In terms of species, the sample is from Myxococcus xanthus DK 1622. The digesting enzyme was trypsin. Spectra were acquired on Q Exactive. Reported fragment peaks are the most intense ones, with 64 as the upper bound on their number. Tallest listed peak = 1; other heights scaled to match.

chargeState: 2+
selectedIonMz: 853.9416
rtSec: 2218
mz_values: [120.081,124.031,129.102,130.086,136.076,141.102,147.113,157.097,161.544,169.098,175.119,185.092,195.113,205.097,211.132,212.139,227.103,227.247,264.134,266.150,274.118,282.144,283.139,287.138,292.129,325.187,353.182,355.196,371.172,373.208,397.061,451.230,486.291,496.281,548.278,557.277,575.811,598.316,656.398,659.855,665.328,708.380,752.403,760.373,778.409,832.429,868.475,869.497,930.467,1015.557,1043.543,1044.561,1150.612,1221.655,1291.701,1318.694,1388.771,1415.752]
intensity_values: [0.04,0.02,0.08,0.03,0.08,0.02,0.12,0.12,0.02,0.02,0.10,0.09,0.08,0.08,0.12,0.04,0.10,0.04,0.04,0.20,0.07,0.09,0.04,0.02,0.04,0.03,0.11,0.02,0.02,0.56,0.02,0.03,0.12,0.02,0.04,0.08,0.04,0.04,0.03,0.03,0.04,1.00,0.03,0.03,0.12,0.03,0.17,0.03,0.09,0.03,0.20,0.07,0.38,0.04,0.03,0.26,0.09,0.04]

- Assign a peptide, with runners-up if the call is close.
  GFSPPAPGQPDAVLPEK (99%)

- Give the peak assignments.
  120.081 -> Imm-F | 129.102 -> y1-H2O | 130.086 -> y1-NH3 | 141.102 -> internal PA-CO | 147.113 -> y1 | 157.097 -> internal SP-CO | 169.098 -> internal PA | 185.092 -> internal SP | 195.113 -> internal PP | 205.097 -> b2 | 227.103 -> internal PE | 264.134 -> a3 | 266.150 -> internal PPA | 274.118 -> b3-H2O | 282.144 -> internal SPP | 283.139 -> internal PGQ | 292.129 -> b3 | 353.182 -> internal SPPA | 355.196 -> y3-H2O | 371.172 -> b4-H2O | 373.208 -> y3 | 451.230 -> internal PAPGQ | 486.291 -> y4 | 496.281 -> internal PDAVL | 557.277 -> b6 | 575.811 -> y11++ | 656.398 -> y6 | 659.855 -> y13++ | 708.380 -> y14++ | 868.475 -> y8 | 1150.612 -> y11 | 1221.655 -> y12 | 1318.694 -> y13 | 1415.752 -> y14

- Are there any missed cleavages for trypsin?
  None present.

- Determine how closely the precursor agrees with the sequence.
  Computed m/z 853.9410, giving +0.7 ppm error.